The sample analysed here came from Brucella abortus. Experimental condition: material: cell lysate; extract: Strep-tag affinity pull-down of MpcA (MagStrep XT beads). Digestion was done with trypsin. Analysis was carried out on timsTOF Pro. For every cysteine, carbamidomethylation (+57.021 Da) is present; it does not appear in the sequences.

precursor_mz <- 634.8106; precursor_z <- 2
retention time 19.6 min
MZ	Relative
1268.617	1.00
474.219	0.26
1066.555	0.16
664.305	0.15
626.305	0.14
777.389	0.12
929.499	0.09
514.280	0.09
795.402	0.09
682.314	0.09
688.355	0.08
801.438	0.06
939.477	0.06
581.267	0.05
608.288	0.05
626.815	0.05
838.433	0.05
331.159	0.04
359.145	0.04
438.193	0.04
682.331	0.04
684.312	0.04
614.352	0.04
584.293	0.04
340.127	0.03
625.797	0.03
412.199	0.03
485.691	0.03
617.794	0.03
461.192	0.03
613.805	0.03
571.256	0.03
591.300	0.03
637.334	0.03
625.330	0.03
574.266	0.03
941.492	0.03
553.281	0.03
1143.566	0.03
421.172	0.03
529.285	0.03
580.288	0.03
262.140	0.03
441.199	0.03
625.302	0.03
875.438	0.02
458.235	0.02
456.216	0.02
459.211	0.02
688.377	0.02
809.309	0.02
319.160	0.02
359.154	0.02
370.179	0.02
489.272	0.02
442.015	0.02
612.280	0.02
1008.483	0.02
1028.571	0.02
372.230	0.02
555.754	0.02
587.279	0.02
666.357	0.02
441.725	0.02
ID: SDHQLTLPDDK
Confidence in the match: secure, 99%
Modifications: none
Chemical formula: C53H85N15O21
Theoretical neutral mass: 1267.6044 Da
Share of listed intensity explained: 64%
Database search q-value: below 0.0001
Identified fragments:
ion	m/z
y2	262.140
b3	340.127
y3-H2O	359.154
int. LPDD	441.199
y4-H2O	456.216
y4	474.219
b5	581.267
y10 2+	591.300
p-H2O 2+	625.797
p-NH3 2+	626.305
b6-H2O	664.305
b6	682.314
y6	688.355
b7-H2O	777.389
b7	795.402
y7	801.438
b8-NH3	875.438
y8	929.499
y9	1066.555
p	1268.617
Further peaks fit a co-eluting peptide: SDKTASFTLDGK, charge 2, m/z 635.32; its peaks: y3 319.160, b3 331.159, y8 838.433, y9 939.477